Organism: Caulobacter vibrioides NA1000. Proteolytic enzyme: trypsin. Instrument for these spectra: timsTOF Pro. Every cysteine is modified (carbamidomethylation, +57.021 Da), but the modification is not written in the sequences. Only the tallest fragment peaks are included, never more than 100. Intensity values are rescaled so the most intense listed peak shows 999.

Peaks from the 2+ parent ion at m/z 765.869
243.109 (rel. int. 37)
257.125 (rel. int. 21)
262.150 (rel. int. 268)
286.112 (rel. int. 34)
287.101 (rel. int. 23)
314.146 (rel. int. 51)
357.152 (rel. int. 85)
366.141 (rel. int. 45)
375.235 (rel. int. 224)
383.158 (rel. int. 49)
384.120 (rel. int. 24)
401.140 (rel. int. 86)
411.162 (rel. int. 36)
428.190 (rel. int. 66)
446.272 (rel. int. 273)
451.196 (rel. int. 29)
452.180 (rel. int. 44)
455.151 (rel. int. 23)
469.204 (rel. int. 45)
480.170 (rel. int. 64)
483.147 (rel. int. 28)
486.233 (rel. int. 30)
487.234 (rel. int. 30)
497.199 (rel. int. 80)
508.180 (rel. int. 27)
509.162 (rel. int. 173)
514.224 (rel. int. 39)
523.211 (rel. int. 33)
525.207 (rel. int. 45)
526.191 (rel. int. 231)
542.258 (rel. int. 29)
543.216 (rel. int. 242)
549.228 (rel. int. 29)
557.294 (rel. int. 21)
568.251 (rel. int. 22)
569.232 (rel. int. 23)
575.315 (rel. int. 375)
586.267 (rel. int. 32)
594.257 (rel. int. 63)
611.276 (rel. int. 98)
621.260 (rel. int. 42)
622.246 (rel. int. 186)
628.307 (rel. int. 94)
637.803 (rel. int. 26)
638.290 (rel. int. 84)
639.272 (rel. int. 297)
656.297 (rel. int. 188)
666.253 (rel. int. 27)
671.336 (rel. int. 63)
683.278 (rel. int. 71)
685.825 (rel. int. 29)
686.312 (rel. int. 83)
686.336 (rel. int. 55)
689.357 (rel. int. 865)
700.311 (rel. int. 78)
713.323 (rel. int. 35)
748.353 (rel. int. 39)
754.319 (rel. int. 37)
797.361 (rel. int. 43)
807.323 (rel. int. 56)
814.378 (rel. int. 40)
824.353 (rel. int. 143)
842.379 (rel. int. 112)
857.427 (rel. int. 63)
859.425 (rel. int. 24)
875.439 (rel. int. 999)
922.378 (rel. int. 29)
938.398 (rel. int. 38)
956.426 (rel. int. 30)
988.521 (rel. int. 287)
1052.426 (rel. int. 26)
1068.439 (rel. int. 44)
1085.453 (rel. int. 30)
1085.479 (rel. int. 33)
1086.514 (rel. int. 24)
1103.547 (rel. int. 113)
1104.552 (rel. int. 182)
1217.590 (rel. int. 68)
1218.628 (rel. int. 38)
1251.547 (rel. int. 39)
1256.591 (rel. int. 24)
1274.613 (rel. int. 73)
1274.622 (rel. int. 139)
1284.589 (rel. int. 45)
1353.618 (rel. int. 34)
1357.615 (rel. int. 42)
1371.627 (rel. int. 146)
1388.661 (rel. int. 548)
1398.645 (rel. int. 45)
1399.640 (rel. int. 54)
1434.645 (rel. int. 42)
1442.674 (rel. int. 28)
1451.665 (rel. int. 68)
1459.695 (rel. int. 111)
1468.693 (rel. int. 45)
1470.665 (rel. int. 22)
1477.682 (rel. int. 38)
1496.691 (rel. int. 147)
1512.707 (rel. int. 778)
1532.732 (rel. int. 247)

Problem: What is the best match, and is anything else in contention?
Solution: AANGNDLWNEALSR 99%

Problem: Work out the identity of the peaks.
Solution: y2+ (262.150), y3+ (375.235), y4+ (446.272), y5+ (575.315), y6+ (689.357), y7+ (875.439), y8+ (988.521), y9+ (1103.547), y10+ (1217.590), y11+ (1274.613), y11++ (637.803), y12+ (1388.661), y13+ (1459.695), b3+ (257.125), b4+ (314.146), b5+ (428.190), b6+ (543.216), b7+ (656.297), b8+ (842.379), b9+ (956.426), y7-H2O+ (857.427), y9-NH3+ (1086.514), y11-H2O+ (1256.591), y12-NH3+ (1371.627), y12-H2O++ (685.825), y12-NH3++ (686.312), y13-NH3+ (1442.674), b5-NH3+ (411.162), b6-H2O+ (525.207), b6-NH3+ (526.191), b7-H2O+ (638.290), b7-NH3+ (639.272), b10-NH3+ (1068.439), a7+ (628.307), internal-ANG (243.109), internal-ANGN (357.152), internal-NGND (401.140)

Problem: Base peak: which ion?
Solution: What appears at m/z 875.439 is y7+, namely the last 7 residues (WNEALSR), charge 1+.